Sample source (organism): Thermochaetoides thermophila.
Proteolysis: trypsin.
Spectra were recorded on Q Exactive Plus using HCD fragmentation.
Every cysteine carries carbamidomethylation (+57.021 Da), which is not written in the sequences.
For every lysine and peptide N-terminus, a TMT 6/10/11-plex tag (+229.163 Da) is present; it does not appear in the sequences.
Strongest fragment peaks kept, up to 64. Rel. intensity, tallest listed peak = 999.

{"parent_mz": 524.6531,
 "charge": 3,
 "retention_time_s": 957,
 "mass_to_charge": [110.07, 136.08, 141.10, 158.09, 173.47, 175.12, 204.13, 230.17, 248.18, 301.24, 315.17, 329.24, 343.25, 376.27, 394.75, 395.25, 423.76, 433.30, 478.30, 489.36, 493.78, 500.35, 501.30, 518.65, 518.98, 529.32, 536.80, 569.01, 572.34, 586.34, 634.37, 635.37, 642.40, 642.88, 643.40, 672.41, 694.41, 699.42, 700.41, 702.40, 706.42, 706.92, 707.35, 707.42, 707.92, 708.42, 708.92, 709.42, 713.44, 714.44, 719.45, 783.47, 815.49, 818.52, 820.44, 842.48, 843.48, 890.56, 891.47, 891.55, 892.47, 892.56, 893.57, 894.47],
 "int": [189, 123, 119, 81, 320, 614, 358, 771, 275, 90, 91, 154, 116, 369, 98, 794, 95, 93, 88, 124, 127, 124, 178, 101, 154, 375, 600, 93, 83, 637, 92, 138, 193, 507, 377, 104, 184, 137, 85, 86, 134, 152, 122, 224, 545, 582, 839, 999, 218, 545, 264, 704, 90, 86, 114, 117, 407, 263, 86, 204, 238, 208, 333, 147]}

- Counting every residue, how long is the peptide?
  10 residues.

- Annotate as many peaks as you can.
  y1-NH3 158.09; y1 175.12; cleaved tag 230.17; b3 2+ 395.25; b4 2+ 423.76; y4 500.35; p-H2O 3+ 518.65; p-H2O 3+ isotope 518.98; b6 2+ 536.80; b7 2+ 586.34; b8-NH3 2+ 634.37; b8 2+ 642.88; b9 2+ 699.42; y6-NH3 709.42; y7 783.47

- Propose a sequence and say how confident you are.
  KSDGPEVLIR (0.98)

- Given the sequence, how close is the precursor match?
  A theoretical m/z of 524.6556 puts the error at -4.7 ppm.